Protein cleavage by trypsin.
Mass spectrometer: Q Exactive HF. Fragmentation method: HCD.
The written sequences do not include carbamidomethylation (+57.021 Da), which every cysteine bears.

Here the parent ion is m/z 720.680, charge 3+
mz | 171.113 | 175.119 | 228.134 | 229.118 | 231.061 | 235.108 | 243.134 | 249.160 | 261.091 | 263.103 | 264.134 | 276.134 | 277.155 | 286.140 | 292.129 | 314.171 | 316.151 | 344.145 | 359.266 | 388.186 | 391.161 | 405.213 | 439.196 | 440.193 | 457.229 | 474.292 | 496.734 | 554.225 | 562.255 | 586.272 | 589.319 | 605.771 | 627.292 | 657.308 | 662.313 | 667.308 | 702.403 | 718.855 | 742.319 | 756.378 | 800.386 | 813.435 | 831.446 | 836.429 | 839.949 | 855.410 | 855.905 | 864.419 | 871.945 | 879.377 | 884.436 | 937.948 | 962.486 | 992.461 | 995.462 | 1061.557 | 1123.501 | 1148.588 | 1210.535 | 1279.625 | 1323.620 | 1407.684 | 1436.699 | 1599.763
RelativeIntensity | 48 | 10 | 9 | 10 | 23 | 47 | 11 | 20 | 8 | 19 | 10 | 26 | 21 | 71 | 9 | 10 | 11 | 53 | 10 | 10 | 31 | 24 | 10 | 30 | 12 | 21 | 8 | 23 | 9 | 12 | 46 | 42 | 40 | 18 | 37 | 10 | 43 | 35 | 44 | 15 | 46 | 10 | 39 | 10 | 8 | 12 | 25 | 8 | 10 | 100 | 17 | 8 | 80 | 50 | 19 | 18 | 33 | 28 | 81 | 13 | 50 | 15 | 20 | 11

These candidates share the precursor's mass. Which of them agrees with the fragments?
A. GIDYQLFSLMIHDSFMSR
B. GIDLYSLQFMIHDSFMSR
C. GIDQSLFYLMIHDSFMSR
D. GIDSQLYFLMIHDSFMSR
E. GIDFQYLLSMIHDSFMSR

The peptide is GIDFQYLLSMIHDSFMSR (E).

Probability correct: 0.99
Annotated peaks:
879.377  y7+
1210.535  y10+
286.140  b3+
1323.620  y11+
992.461  y8+
171.113  b2+
235.108  int. SF
800.386  y13++
742.319  y6+
605.771  y10++
627.292  y5+
662.313  y11++
718.855  y12++
1123.501  y9+
391.161  int. DFQ
440.193  y7++
276.134  int. FQ
855.905  y14-NH3++
405.213  int. QYL
554.225  int. DFQY
277.155  int. YL
1436.699  y12+
249.160  int. YL-CO
995.462  y16++
263.103  int. DF
855.410  y14-H2O++
1599.763  y13+
439.196  int. FQY
264.134  int. QY-CO
175.119  y1+
229.118  int. ID
562.255  y9++
292.129  int. QY
864.419  y14++
937.948  y15++
496.734  y8++